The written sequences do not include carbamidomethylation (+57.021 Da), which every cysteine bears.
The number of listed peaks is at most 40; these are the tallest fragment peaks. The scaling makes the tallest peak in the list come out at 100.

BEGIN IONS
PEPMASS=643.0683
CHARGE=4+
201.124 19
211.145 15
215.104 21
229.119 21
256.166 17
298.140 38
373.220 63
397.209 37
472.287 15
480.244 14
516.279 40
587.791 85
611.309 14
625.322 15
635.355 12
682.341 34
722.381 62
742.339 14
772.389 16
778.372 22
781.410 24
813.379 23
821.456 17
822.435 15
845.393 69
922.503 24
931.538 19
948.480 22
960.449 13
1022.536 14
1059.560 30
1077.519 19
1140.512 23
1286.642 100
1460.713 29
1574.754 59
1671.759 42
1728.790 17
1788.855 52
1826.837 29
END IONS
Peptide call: GVVEPAEVVDNGDQTHTVSYVPTR [0.99]
PTMs: none
Monoisotopic mass: 2568.2456 Da
Error: -0.6 ppm
Bond coverage: 13 of 23
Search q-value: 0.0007
Protein: Filamin-A isoform X1 (flna, A0A8M3AYA1)
Order not shown by the fragments: G1-V3, E4-E7, G12-T15, P22-R24
Peak annotations: 373.22 [y(3)+]; 472.29 [y(4)+]; 635.36 [y(5)+]; 722.38 [y(6)+]; 821.46 [y(7)+]; 922.50 [y(8)+]; 1059.56 [y(9)+]; 1460.71 [y(13)+]; 1574.75 [y(14)+]; 845.39 [y(15)++]; 1788.86 [y(16)+]; 256.17 [b(3)+]; 682.34 [b(7)+]; 781.41 [b(8)+]; 1671.76 [y(15)-H2O+]; 201.12 [int(TV)]; 215.10 [int(VD)]; 229.12 [int(VE)]; 298.14 [int(EPA)]; 397.21 [int(VEPA)]

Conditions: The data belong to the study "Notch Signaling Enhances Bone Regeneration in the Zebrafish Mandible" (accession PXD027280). Derived from Danio rerio. Recorded for this sample: material: regenerating mandible tissue. Proteins were proteolysed with trypsin. Instrument = Q Exactive HF. Peaks come from MaxQuant's processed lists, in which most multiply charged fragments are given as 1+.